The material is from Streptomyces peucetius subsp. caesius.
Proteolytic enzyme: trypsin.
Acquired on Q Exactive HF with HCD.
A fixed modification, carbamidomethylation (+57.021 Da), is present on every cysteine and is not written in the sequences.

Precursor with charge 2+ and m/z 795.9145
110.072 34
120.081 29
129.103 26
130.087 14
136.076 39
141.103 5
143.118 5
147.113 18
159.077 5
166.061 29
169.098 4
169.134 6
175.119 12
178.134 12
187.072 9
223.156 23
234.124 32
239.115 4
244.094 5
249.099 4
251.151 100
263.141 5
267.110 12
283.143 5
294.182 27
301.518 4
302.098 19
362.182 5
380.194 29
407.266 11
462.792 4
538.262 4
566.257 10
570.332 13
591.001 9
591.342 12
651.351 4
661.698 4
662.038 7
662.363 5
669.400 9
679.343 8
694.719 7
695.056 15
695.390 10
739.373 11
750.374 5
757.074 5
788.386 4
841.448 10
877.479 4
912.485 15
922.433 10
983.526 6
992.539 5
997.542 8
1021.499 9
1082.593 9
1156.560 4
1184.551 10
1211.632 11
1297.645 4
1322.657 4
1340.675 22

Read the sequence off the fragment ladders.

The precursor appears at m/z 795.9145 with charge 2+; its neutral mass is 1589.814 Da.

y ions in order from the C-terminus, measured from water plus a proton (19.018):
y1 147.113: +128.095 = K
y2 294.182: +147.069 = F
y3 407.266: +113.084 = L/I
y4 570.332: +163.066 = Y
y5 669.400: +99.068 = V
y7 841.448: +172.048 = a gap that fits D + G (order open)
y8 912.485: +71.037 = A
y10 1082.593: +170.108 = a gap that fits A + V, or G + L/I (order open)
y11 1211.632: +129.039 = E
y12 1340.675: +129.043 = E
Remainder from the last y ion to MH+: 250.15 = a gap that fits H + L/I (order open)

Start at 1.007 (a proton) and follow the b series from the N-terminus:
b2 251.151: +250.144 = a gap that fits H + L/I (order open)
b3 380.194: +129.043 = E
b(n) 566.257: +186.063 = a gap that fits W, or A + D, or E + G (order open)
b(n) 679.343: +113.086 = L/I
b(n) 750.374: +71.031 = A
b(n) 922.433: +172.059 = a gap that fits D + G (order open)
b(n) 1021.499: +99.066 = V
b(n) 1184.551: +163.052 = Y
b(n) 1297.645: +113.094 = L/I
End of the b ladder to MH+ - H2O: 275.17 = a gap that fits F + K (order open)

The complement of y 1082.593 lies 57.02 from b 566.257: G

Reading, N- to C-terminus: <gap 250.144>EEGLA<gap 172.059>VYLFK (unresolved stretches are given as masses). I and L are not distinguished.

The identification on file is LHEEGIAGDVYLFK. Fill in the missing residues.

250.144 = LH (calculated 250.143)
172.059 = GD (calculated 172.048)
The whole peptide comes to 1589.809 Da, against 1589.814 measured.

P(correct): 99%
Annotated peaks: 110.07: imm. H; 120.08: imm. F; 129.10: y1-18; 130.09: y1-17; 136.08: imm. Y; 147.11: y1; 159.08: EG-28 internal; 187.07: EG internal; 223.16: a2; 239.12: HE-28 internal; 244.09: AGD internal; 249.10: HE-18 internal; 251.15: b2; 263.14: VY internal; 267.11: HE internal; 294.18: y2; 362.18: b3-18; 380.19: b3; 407.27: y3; 538.26: a5; 566.26: b5; 570.33: y4; 651.35: a6; 669.40: y5; 679.34: b6; 739.37: y13^2; 750.37: b7; 841.45: y7; 912.49: y8; 922.43: b9; 1021.50: b10; 1082.59: y10; 1156.56: a11; 1184.55: b11; 1211.63: y11; 1297.65: b12; 1322.66: y12-18; 1340.68: y12